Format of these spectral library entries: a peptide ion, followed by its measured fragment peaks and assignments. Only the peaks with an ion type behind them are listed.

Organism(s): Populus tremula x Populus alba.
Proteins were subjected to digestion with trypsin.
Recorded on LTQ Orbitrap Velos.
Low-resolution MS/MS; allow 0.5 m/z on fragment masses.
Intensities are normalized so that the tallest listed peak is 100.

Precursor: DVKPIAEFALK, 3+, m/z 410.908
mz 147.06 | rel 4 | ann y1
mz 187.09 | rel 22 | ann a2
mz 215.12 | rel 14 | ann b2
mz 239.88 | rel 5 | ann y4++
mz 260.28 | rel 3 | ann y2
mz 277.19 | rel 3 | ann b5++
mz 312.78 | rel 15 | ann b6++
mz 331.06 | rel 13 | ann y3 or y6-H2O++
mz 339.80 | rel 12 | ann y6++ or y9+++
mz 377.41 | rel 15 | ann b7++
mz 450.89 | rel 3 | ann b8++
mz 478.42 | rel 21 | ann y4
mz 479.52 | rel 4 | ann y4 iso1
mz 509.01 | rel 100 | ann y9++
mz 553.37 | rel 14 | ann b5
mz 554.38 | rel 6 | ann b5 iso1
mz 607.39 | rel 23 | ann y5
mz 608.45 | rel 8 | ann y5 iso1
mz 624.47 | rel 9 | ann b6
mz 625.51 | rel 4 | ann b6 iso1
mz 678.57 | rel 6 | ann y6
mz 753.45 | rel 6 | ann b7
mz 754.49 | rel 3 | ann b7 iso1
Match confidence: firm, 99%

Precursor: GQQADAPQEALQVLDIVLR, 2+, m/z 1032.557
mz 571.26 | rel 33 | ann b6
mz 615.38 | rel 30 | ann y5
mz 728.49 | rel 93 | ann y6
mz 827.67 | rel 38 | ann y7
mz 940.26 | rel 41 | ann y17++
mz 955.65 | rel 55 | ann y8
mz 956.61 | rel 40 | ann y8 iso1
mz 1068.69 | rel 33 | ann y9
mz 1139.76 | rel 42 | ann y10
mz 1493.92 | rel 86 | ann y13
mz 1494.93 | rel 100 | ann y13 iso1
mz 1565.01 | rel 60 | ann y14
mz 1565.94 | rel 45 | ann y14 iso1
mz 1677.88 | rel 45 | ann b16
mz 1679.05 | rel 22 | ann b16 iso1
mz 1679.83 | rel 45 | ann y15
Match confidence: firm, 99%